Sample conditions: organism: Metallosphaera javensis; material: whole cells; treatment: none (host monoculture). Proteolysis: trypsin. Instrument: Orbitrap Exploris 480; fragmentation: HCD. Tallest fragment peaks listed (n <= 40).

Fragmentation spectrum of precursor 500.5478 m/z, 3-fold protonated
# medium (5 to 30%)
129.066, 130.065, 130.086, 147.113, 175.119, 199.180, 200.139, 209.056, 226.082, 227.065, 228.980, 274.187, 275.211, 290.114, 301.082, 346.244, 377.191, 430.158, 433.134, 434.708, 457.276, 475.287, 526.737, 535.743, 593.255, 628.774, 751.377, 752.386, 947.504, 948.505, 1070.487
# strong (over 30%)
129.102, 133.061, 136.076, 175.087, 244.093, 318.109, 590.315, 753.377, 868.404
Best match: DQADW(ox)DYDEAKK - 90%
PTMs: oxidation on W5
Elemental formula: C64H90N16O26
Theoretical neutral mass: 1498.6212 Da
Error: +0.2 ppm
Intensity explained: 66%
Bond coverage: 10 of 11
Neutral mass: 1498.622 Da
Residues the ladder does not order: D1-Q2
Assigned peaks: 136.076 [imm(Y)], 129.102 [y(1)-H2O], 868.404 [y(7)], 244.093 [b(2)], 590.315 [y(5)], 753.377 [y(6)], 318.109 [int DW(ox)], 147.113 [y(1)], 535.743 [y(8)++], 227.065 [b(2)-NH3], 290.114 [int DW(ox)-CO], 526.737 [y(8)-H2O++], 475.287 [y(4)], 346.244 [y(3)], 593.255 [y(9)++], 130.086 [y(1)-NH3], 200.139 [int AK], 275.211 [y(2)], 377.191 [y(6)++], 433.134 [int DW(ox)D], 628.774 [y(10)++], 434.708 [y(7)++], 1070.487 [y(8)], 457.276 [y(4)-H2O], 226.082 [b(2)-H2O], 430.158 [b(4)]